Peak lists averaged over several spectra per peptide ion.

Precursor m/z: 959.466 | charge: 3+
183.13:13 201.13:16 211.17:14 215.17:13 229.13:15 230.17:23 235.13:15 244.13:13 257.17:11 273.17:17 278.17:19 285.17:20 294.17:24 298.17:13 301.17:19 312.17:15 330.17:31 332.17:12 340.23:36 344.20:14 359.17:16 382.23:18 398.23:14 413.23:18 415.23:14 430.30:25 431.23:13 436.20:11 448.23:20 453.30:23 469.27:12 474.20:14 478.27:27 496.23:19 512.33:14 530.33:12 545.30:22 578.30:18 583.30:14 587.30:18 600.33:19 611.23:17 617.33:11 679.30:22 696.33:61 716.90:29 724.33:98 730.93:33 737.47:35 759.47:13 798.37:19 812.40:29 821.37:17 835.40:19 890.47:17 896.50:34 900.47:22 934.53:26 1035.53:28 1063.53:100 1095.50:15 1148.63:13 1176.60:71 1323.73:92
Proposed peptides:
* LDDQDHPLEIFHYVSLM[Oxidation]TLDTVMK [0.98]
Mods: oxidation on M17 | Elemental formula: C128H198N30O41S2 | Monoisotopic mass: 2875.3772 Da | Matched intensity: 47% | Order not fixed by the main ion series: L1-D2, Q4-D5, V14-D20, T21-V22, M23-K24
Fragment ions: 278.17 -> y(2) +MK; 478.27 -> y(4) +TV; 229.13 -> b(2) +LD; 344.20 -> b(3) +D; 587.30 -> b(5) +QD; 724.33 -> b(6) +H; 821.37 -> b(7) +P; 934.53 -> b(8) +L; 1063.53 -> b(9) +E; 1176.60 -> b(10) +I; 1323.73 -> b(11) +F; 730.93 -> b(12)^2 +H; 812.40 -> b(13)^2 +Y; 211.17 -> b(2)-18; 896.50 -> b(15)-18^2; 201.13 -> a(2); 696.33 -> a(6); 1148.63 -> a(10); 1035.53 -> b(17)^2 or a(9)

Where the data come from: The sample material stems from Rattus norvegicus. Peptides were fragmented with CID. Fragment m/z values are accurate only to about 0.5.